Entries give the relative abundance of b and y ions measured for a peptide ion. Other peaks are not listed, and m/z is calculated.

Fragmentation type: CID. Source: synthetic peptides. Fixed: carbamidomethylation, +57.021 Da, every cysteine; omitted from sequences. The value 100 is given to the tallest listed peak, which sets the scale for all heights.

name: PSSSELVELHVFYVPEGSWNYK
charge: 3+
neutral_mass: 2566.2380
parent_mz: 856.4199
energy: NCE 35
peak_list:
  488.20: 2  # b5
  490.73: 21  # y8²⁺
  540.27: 17  # b10²⁺
  589.81: 16  # b11²⁺
  601.28: 4  # b6
  610.30: 2  # y4
  621.79: 1  # y10²⁺
  663.34: 11  # b12²⁺
  695.33: 7  # y11²⁺
  697.33: 2  # y5
  700.35: 5  # b7
  744.87: 44  # b13²⁺
  754.35: 7  # y6
  794.41: 43  # b14²⁺
  813.39: 9  # y13²⁺
  829.39: 6  # b8
  842.93: 1  # b15²⁺
  869.93: 4  # y14²⁺
  883.39: 3  # y7
  907.45: 4  # b16²⁺
  934.45: 9  # y15²⁺
  935.96: 2  # b17²⁺
  942.48: 6  # b9
  979.48: 2  # b18²⁺
  980.45: 100  # y8
  983.99: 6  # y16²⁺
  1040.53: 8  # y17²⁺
  1072.52: 2  # b19²⁺
  1079.54: 15  # b10
  1105.05: 5  # y18²⁺
  1129.54: 1  # b20²⁺
  1148.57: 6  # y19²⁺
  1178.61: 4  # b11
  1192.08: 19  # y20²⁺
  1211.07: 3  # b21²⁺
  1235.60: 8  # y21²⁺
  1242.58: 12  # y10
  1325.67: 2  # b12
  1389.65: 11  # y11
  1488.72: 7  # y12
  1587.81: 8  # b14

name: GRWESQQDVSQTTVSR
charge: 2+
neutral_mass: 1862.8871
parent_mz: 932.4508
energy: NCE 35
peak_list:
  462.27: 4  # y4
  529.25: 11  # b4
  563.31: 5  # y5
  616.28: 2  # b5
  691.37: 3  # y6
  744.34: 5  # b6
  778.41: 19  # y7
  801.88: 2  # b14²⁺
  825.89: 2  # y14²⁺
  845.40: 3  # b15²⁺
  872.40: 12  # b7
  877.47: 100  # y8
  987.43: 97  # b8
  992.50: 12  # y9
  1086.50: 13  # b9
  1120.56: 9  # y10
  1173.53: 5  # b10
  1248.62: 6  # y11
  1301.59: 5  # b11
  1335.65: 29  # y12
  1402.63: 3  # b12
  1464.69: 4  # y13
  1503.68: 1  # b13
  1602.75: 5  # b14
  1650.77: 8  # y14
  1689.78: 6  # b15

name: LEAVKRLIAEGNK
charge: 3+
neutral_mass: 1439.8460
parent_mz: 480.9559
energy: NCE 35
peak_list:
  243.13: 19  # b2
  314.17: 6  # b3
  318.18: 6  # y3
  349.22: 1  # b6²⁺
  405.76: 1  # b7²⁺
  413.24: 1  # b4
  447.22: 2  # y4
  450.77: 3  # y8²⁺
  462.31: 3  # b8²⁺
  497.82: 2  # b9²⁺
  514.81: 24  # y9²⁺
  518.26: 10  # y5
  562.35: 6  # b10²⁺
  564.35: 33  # y10²⁺
  599.87: 100  # y11²⁺
  631.34: 3  # y6
  647.88: 18  # b12²⁺
  664.39: 47  # y12²⁺
  744.43: 2  # y7
  810.52: 2  # b7

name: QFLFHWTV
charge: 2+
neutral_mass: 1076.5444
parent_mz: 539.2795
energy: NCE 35
peak_list:
  219.13: 14  # y2
  389.22: 7  # b3
  401.72: 14  # y6²⁺
  405.21: 7  # y3
  480.74: 100  # b7²⁺
  689.34: 21  # y5
  802.42: 21  # y6
  960.47: 29  # b7

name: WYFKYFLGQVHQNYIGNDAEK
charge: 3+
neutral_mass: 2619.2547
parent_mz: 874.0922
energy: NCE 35
peak_list:
  276.16: 5  # y2
  288.63: 1  # y5²⁺
  347.19: 7  # y3
  350.15: 10  # b2
  455.22: 3  # y8²⁺
  462.22: 3  # y4
  468.23: 1  # b6²⁺
  497.22: 10  # b3
  512.24: 2  # y9²⁺
  524.77: 3  # b7²⁺
  576.26: 7  # y5
  617.31: 4  # b9²⁺
  625.31: 10  # b4
  633.28: 15  # y6
  644.80: 13  # y11²⁺
  666.84: 2  # b10²⁺
  694.33: 12  # y12²⁺
  735.37: 15  # b11²⁺
  746.37: 24  # y7
  758.36: 18  # y13²⁺
  786.87: 47  # y14²⁺
  788.38: 15  # b5
  799.40: 30  # b12²⁺
  843.42: 31  # y15²⁺
  856.42: 57  # b13²⁺
  909.43: 10  # y8
  916.95: 29  # y16²⁺
  935.45: 11  # b6
  937.95: 10  # b14²⁺
  994.50: 16  # b15²⁺
  998.48: 100  # y17²⁺
  1023.47: 23  # y9
  1048.53: 12  # b7
  1062.53: 44  # y18²⁺
  1080.03: 13  # b17²⁺
  1105.55: 9  # b8
  1136.06: 37  # y19²⁺
  1137.54: 28  # b18²⁺
  1151.53: 15  # y10
  1173.06: 8  # b19²⁺
  1217.59: 11  # y20²⁺
  1233.61: 9  # b9
  1237.58: 17  # b20²⁺
  1288.59: 15  # y11
  1332.68: 16  # b10
  1387.66: 7  # y12
  1469.74: 1  # b11
  1572.74: 3  # y14

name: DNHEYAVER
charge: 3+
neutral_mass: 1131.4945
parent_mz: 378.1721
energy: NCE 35
peak_list:
  175.12: 10  # y1
  202.12: 26  # y3²⁺
  230.08: 1  # b2
  237.64: 17  # y4²⁺
  248.59: 1  # b4²⁺
  304.16: 66  # y2
  319.17: 4  # y5²⁺
  330.12: 23  # b5²⁺
  365.64: 80  # b6²⁺
  367.14: 8  # b3
  403.23: 100  # y3
  415.18: 15  # b7²⁺
  452.22: 11  # y7²⁺
  474.27: 33  # y4
  479.70: 9  # b8²⁺
  496.18: 4  # b4
  509.24: 4  # y8²⁺
  659.24: 14  # b5
  730.28: 23  # b6